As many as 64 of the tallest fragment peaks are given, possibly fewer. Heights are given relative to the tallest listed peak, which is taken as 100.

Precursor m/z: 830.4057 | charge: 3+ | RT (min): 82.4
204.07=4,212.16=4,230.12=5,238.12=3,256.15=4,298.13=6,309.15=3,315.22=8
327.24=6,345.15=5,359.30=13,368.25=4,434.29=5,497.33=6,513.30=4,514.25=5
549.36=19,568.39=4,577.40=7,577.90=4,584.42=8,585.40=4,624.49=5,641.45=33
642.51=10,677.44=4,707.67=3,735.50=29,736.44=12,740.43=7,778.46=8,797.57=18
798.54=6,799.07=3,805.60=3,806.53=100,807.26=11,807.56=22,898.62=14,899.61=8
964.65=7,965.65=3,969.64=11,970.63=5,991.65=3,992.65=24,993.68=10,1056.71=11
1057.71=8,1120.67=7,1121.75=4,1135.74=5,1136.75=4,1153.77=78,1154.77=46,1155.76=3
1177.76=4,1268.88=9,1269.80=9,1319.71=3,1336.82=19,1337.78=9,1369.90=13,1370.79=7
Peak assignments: y3 +PSR 359.30; y5 +PQ 584.42; y6 +G 641.45; y8 +GV 797.57; y9 +T 898.62; y10 +A 969.64; y11 +S 1056.71; y12 +P 1153.77; y12++ 577.40; y13 +D 1268.88; y14 +T 1369.90; b1 +[TMTpro]-E 434.29; b2 +D 549.36; b3 +W 735.50; b4 +A 806.53; b5 +W 992.65; b6 +Q 1120.67; b8 +TD 1336.82; y6-NH3 624.49; y12-H2O 1135.74; y12-H2O++ 568.39; b8-NH3 1319.71; a5 964.65; y6 isotope 642.51; b3 isotope 736.44; y8 isotope 798.54; y9 isotope 899.61; y10 isotope 970.63; b5 isotope 993.68; y11 isotope 1057.71; b6 isotope 1121.75; y12 isotope 1154.77; b8 isotope 1337.78; y14 isotope 1370.79
Top hit: [TMTpro]-EDWAWQTDPSATGVGPQPSR (high, 99%)
Formula: C103[13C]7H162N28[15N]2O36
Calculated monoisotopic mass: 2488.1944 Da
Precursor mass error: +0.4 ppm
Intensity explained: 77%
Cleavages seen: 15 of 19
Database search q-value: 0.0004
Neutral mass: 2488.195 Da
Residues the ladder does not order: G13-V14, P16-Q17, P18-R20

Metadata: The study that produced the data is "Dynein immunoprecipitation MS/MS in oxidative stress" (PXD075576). Sample from Homo sapiens. The proteins had been digested by trypsin. Fragmentation by HCD; spectra measured on Orbitrap Eclipse. Fragment m/z values are accurate only to about 0.5.